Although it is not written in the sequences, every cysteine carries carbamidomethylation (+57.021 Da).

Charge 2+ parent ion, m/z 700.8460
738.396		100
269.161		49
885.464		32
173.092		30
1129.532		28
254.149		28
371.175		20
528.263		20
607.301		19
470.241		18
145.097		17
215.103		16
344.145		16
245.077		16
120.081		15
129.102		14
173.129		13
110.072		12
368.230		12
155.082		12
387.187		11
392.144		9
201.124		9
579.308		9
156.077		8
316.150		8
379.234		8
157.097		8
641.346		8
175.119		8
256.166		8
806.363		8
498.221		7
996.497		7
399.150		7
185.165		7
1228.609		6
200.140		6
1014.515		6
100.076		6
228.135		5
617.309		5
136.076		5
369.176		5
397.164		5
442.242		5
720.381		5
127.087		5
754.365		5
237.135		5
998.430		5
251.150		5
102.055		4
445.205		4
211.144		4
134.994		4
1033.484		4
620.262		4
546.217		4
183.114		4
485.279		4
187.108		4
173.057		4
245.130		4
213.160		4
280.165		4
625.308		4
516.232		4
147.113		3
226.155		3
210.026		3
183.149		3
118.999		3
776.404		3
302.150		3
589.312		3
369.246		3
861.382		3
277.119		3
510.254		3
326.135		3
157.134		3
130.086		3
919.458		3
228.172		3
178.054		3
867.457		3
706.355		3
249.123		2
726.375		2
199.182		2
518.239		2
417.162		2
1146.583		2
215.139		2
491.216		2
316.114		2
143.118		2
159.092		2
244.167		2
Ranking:
1. ATVDEFPLCVHL 99%
Modifications: only the fixed ones
Elemental formula: C63H97N15O19S
Calculated mass: 1399.6806 Da
Backbone bonds with an ion: 9 of 11
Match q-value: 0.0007
From protein: Large ribosomal subunit protein uL16 (RPL10, P41805)
Species: Saccharomyces cerevisiae
Specificity: one end was not made by the enzyme
Stretches of unproven order: A1-T2, H11-L12
Matched peaks:
738.396 → y6
269.161 → y2
885.464 → y7
173.092 → b2
1129.532 → y9
254.149 → b3-H2O
371.175 → PLC internal
528.263 → y4
607.301 → PLCVH internal
470.241 → PLCV internal
145.097 → a2
215.103 → VD internal
344.145 → VDE internal
245.077 → DE internal
120.081 → F immonium
173.129 → TV-CO internal
110.072 → H immonium
368.230 → y3
155.082 → b2-H2O
387.187 → b4
392.144 → DEF internal
201.124 → TV internal
316.150 → TVD internal
641.346 → y5
498.221 → b5-H2O
996.497 → y8-H2O
1228.609 → y10
1014.515 → y8
369.176 → b4-H2O
397.164 → CVH internal
237.135 → VH internal
251.150 → y2-H2O
102.055 → E immonium
211.144 → PL internal
183.114 → TV-H2O internal
187.108 → VD-CO internal
245.130 → FP internal
516.232 → b5
183.149 → PL-CO internal
277.119 → EF internal
510.254 → y4-H2O
326.135 → VDE-H2O internal
249.123 → EF-CO internal
491.216 → VDEF internal
244.167 → a3

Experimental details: The study covers Chlamydomonas reinhardtii and Saccharomyces cerevisiae. Recorded for this sample: material: cell lysate; medium: full medium with 2% glucose; extract: GFP-Trap co-immunoprecipitation, on-bead tryptic digest. For digestion, trypsin was used. The data come from Q Exactive HF. Fragment peaks have been charge-reduced to 1+ wherever their charge could be determined.